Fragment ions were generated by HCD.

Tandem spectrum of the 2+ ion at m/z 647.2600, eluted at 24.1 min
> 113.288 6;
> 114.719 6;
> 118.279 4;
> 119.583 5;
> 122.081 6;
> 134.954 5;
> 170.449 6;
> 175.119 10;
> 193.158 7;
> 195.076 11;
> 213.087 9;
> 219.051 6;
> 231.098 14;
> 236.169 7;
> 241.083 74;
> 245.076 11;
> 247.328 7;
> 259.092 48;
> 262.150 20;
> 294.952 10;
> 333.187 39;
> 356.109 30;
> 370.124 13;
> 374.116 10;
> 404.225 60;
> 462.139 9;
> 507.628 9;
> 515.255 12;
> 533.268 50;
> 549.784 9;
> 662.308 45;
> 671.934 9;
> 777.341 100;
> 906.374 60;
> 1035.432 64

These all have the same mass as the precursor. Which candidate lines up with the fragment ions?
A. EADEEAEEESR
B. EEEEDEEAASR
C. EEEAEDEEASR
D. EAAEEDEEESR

The answer is B, EEEEDEEAASR.

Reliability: 0.99
Ion assignments:
  175.12 y1
  231.10 a2
  241.08 b2-18
  245.08 int ED
  259.09 b2
  262.15 y2
  333.19 y3
  356.11 int EED-18
  370.12 b3-18
  374.12 int EED
  404.23 y4
  515.26 y5-18
  533.27 y5
  662.31 y6
  777.34 y7
  906.37 y8
  1035.43 y9